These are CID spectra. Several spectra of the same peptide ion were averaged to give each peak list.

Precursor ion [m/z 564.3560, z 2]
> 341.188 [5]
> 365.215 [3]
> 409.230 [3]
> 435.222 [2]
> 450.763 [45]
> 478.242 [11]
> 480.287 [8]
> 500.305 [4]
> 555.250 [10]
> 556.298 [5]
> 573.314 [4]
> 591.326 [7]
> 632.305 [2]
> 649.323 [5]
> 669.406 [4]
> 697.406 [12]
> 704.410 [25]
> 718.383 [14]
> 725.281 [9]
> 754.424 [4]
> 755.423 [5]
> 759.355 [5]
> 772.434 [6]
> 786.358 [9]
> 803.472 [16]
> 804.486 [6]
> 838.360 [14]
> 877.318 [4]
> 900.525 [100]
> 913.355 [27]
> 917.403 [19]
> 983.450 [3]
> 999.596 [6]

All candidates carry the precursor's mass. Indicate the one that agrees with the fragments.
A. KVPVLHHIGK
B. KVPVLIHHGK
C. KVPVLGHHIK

KVPVLIHHGK, candidate B. Count the b and y ions that match: 7 for A, 9 for B and 7 for C.

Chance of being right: 99%
Interpreted peaks:
  341.188 y3
  478.242 y4
  591.326 y5
  704.410 y6
  803.472 y7
  900.525 y8
  450.763 y8++
  999.596 y9
  500.305 y9++
  697.406 int(PVLIHH)
  804.486 y7 13C